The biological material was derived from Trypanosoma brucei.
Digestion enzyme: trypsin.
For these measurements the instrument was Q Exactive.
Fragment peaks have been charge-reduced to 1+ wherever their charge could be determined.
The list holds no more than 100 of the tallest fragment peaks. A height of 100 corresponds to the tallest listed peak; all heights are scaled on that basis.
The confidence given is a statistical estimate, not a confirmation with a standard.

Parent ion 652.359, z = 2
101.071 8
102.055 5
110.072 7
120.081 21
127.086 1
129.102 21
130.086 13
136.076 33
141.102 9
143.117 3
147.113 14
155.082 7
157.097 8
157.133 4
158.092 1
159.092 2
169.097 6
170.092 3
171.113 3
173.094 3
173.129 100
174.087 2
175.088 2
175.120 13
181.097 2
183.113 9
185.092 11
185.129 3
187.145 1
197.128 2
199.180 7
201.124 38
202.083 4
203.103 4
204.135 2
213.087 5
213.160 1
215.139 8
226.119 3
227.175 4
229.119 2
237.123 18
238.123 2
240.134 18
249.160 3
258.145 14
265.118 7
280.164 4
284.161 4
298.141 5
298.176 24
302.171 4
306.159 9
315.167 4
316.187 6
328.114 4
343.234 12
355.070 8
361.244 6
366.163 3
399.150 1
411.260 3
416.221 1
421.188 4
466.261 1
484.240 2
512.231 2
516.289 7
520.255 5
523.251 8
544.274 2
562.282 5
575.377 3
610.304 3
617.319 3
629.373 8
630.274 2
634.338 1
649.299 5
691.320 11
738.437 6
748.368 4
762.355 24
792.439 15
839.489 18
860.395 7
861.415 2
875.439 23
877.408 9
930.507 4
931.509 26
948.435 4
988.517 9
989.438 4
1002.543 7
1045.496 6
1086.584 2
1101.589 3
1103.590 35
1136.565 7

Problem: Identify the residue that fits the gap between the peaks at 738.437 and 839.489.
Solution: The spacing of 101.052 matches threonine (T), whose residue mass is 101.048.

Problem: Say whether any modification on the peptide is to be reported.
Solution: Nope.

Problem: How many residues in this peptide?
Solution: 11 amino acid residues.

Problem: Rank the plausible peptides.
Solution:
- TVTYTYTLTLK (firm)

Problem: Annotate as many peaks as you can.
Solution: 147.113 y1, 361.244 y3, 575.377 y5, 738.437 y6, 839.489 y7, 1002.543 y8, 1103.590 y9, 201.124 b2, 302.171 b3, 129.102 y1-H2O, 130.086 y1-NH3, 343.234 y3-H2O, 183.113 b2-H2O, 284.161 b3-H2O, 173.129 a2, 298.176 internal-TLT-H2O, 316.187 internal-TLT, 136.076 immonium Y

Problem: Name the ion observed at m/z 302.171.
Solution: The peak at m/z 302.171 is b3: the first 3 residues (TVT), charge 1+.

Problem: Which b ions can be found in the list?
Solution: b2 and b3.

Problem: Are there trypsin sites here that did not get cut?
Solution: Missed cleavages: none.